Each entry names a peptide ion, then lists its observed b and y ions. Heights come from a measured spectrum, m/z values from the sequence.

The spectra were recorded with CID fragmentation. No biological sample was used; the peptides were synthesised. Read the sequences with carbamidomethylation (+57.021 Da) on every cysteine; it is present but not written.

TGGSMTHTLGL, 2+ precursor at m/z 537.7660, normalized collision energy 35
159.076	3	b2+
189.123	26	y2+
216.098	4	b3+
302.207	6	y3+
303.130	8	b4+
386.705	2	y7++
387.166	2	b8++
403.255	11	y4+
430.221	22	y8++
434.170	24	b5+
443.708	17	b9++
458.731	24	y9++
472.219	26	b10++
487.242	11	y10++
641.362	41	y6+
672.277	11	b7+
772.402	25	y7+
773.325	21	b8+
859.434	12	y8+
886.409	100	b9+
916.456	22	y9+
943.430	21	b10+
973.477	5	y10+

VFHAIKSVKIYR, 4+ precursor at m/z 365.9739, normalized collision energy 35
226.137	2	y3++
247.144	1	b2+
338.182	6	y2+
339.719	1	y5++
375.238	2	b10+++
383.235	4	y6++
384.203	1	b3+
405.584	47	y10+++
447.282	3	y7++
451.266	3	y3+
455.240	100	b4+
503.824	3	y8++
505.811	4	b9++
539.343	8	y9++

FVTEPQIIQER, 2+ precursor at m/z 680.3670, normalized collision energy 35
247.144	10	b2+
304.162	4	y2+
329.698	7	y5++
348.192	6	b3+
432.220	15	y3+
442.253	44	y7++
477.234	17	b4+
506.775	1	y8++
545.304	16	y4+
557.299	21	y9++
606.833	2	y10++
658.388	6	y5+
786.447	2	y6+
815.430	6	b7+
883.500	100	y7+
928.514	6	b8+
1012.542	9	y8+
1056.572	2	b9+
1113.590	26	y9+
1185.615	1	b10+

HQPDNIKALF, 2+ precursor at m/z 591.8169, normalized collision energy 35
266.125	44	b2+
279.170	3	y2+
296.197	2	y5++
350.207	4	y3+
410.732	1	y7++
417.217	3	b7++
452.735	19	b8++
459.258	2	y8++
478.302	18	y4+
509.277	83	b9++
523.287	11	y9++
705.429	34	y6+
833.426	17	b7+
904.464	3	b8+
917.509	100	y8+
1017.548	8	b9+
1045.568	3	y9+

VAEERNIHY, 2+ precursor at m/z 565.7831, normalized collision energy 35
171.113	2	b2+
182.081	1	y1+
319.140	18	y2+
406.717	2	b7++
416.209	8	y6++
429.198	1	b4+
432.224	1	y3+
475.246	100	b8++
480.730	9	y7++
516.249	12	y8++
546.267	1	y4+
585.299	2	b5+
699.342	5	b6+
702.368	5	y5+
812.426	60	b7+
831.411	4	y6+
949.485	3	b8+
960.453	5	y7+
1031.490	1	y8+

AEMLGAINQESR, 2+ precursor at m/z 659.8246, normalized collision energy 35
201.087	5	b2+
262.151	8	y2+
332.127	24	b3+
373.693	3	y6++
391.194	9	y3+
445.212	18	b4+
494.265	11	y9++
502.233	9	b5+
519.252	11	y4+
559.785	47	y10++
573.270	32	b6+
624.306	3	y11++
633.295	73	y5+
686.354	31	b7+
746.379	52	y6+
800.397	6	b8+
817.416	26	y7+
874.438	100	y8+
928.456	7	b9+
987.522	21	y9+
1057.498	9	b10+
1118.562	5	y10+
1144.530	3	b11+

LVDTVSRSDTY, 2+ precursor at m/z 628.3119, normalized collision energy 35
182.081	3	y1+
213.160	12	b2+
283.129	14	y2+
328.187	11	b3+
398.156	2	y3+
429.234	16	b4+
485.188	6	y4+
487.251	4	b9++
522.236	2	y9++
528.303	42	b5+
537.775	64	b10++
571.770	2	y10++
615.335	4	b6+
641.289	15	y5+
728.321	100	y6+
771.436	26	b7+
827.389	22	y7+
858.468	11	b8+
928.437	16	y8+
973.495	30	b9+
1043.464	73	y9+
1074.543	30	b10+
1142.532	2	y10+

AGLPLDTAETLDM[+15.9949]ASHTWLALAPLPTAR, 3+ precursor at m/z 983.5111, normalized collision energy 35
444.257	3	y4+
654.393	100	y6+
655.385	33	y12++
723.914	2	y13++
725.430	35	y7+
838.515	15	y8+
868.441	1	b9+
876.467	2	y16++
909.552	13	y9+
933.980	1	y17++
963.949	9	b18++
969.489	1	b10+
990.522	1	y18++
1020.491	11	b19++
1022.636	7	y10+
1041.046	1	y19++
1056.009	34	b20++
1082.573	3	b11+
1105.567	3	y20++
1112.551	36	b21++
1141.086	1	y21++
1148.070	71	b22++
1191.610	3	y22++
1197.600	1	b12+
1253.138	4	b24++
1354.192	6	y25++

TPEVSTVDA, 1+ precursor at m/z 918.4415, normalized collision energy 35
328.150	6	b3+
427.219	22	b4+
492.230	3	y5+
514.251	10	b5+
591.298	9	y6+
615.298	15	b6+
714.367	82	b7+
720.341	1	y7+
817.394	1	y8+
829.394	100	b8+

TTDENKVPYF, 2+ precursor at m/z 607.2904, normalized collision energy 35
203.103	2	b2+
329.150	5	y2+
426.202	84	y3+
443.219	5	b8++
447.172	2	b4+
506.243	3	y8++
525.271	20	y4+
561.215	2	b5+
653.366	2	y5+
689.310	10	b6+
767.409	4	y6+
788.378	100	b7+
885.431	3	b8+
896.451	2	y7+
1011.478	10	y8+
1048.495	10	b9+